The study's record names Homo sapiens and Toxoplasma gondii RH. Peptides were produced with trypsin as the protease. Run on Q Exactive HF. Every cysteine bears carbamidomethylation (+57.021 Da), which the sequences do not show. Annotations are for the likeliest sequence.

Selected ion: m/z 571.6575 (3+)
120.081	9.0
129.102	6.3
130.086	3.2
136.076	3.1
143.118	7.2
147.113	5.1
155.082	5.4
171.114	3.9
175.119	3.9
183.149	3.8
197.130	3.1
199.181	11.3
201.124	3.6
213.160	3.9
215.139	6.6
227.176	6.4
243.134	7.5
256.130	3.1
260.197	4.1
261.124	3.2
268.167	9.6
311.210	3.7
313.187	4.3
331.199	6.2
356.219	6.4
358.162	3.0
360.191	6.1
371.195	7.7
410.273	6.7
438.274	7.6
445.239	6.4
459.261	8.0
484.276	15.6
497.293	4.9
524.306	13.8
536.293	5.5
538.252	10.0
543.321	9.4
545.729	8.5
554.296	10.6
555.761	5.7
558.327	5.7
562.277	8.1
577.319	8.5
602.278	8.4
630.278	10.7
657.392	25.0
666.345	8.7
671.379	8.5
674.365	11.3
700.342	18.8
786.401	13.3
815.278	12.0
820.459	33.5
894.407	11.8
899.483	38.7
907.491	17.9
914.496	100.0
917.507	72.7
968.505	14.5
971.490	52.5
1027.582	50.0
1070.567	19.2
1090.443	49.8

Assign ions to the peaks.
147.113,y1
331.199,y3
445.239,y4
558.327,y5
657.392,y6
820.459,y7
917.507,y8
459.261,y8²⁺
371.195,b3
129.102,y1-H2O
130.086,y1-NH3
313.187,y3-H2O
899.483,y8-H2O
666.345,b6-NH3
360.191,int(PYV)
136.076,imm(Y)

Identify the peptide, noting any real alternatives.
EQLQALIPYVLNPSK
ID confidence: probable, 95%
Close rivals: none